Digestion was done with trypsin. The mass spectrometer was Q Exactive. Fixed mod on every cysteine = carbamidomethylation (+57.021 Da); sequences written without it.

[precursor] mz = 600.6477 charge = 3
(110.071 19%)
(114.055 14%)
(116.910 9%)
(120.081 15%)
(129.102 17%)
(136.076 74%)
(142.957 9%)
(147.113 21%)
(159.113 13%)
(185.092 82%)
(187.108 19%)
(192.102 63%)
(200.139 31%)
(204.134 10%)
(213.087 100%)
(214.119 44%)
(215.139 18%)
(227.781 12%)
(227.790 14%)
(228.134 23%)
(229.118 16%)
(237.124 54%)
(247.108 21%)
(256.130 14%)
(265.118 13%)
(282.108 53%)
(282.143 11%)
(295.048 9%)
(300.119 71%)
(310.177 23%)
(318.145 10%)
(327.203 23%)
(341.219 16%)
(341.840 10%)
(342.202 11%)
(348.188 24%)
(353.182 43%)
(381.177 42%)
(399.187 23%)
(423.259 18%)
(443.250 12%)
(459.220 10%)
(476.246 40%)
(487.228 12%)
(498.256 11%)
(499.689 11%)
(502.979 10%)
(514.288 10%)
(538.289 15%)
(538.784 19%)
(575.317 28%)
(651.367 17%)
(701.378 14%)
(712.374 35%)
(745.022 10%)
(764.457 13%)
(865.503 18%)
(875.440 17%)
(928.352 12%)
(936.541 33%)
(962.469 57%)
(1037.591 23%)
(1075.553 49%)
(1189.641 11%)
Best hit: (+26)-ADSVVNLLSYHVQGSGK
Chance of being right: 90%
Modified residues: an acetaldehyde adduct on the N-terminus
Error: -0.1 ppm
Intensity explained: 60%
Backbone bonds with an ion: 13 of 16
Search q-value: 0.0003
Neutral mass: 1798.921 Da
Order taken from the database: A1-D2, N6-L7, G14-S15
What each peak is: 147.11 y1; 204.13 y2; 348.19 y4; 476.25 y5; 575.32 y6; 712.37 y7; 875.44 y8; 962.47 y9; 1075.55 y10; 701.38 y13++; 213.09 b2; 300.12 b3; 399.19 b4; 498.26 b5; 129.10 y1-H2O; 187.11 y2-NH3; 459.22 y5-NH3; 282.11 b3-H2O; 381.18 b4-H2O; 185.09 a2; 200.14 int(NL-CO); 214.12 int(VN); 228.13 int(NL); 327.20 int(VNL); 341.22 int(NLL); 487.23 int(SYHV); 110.07 immonium H; 136.08 immonium Y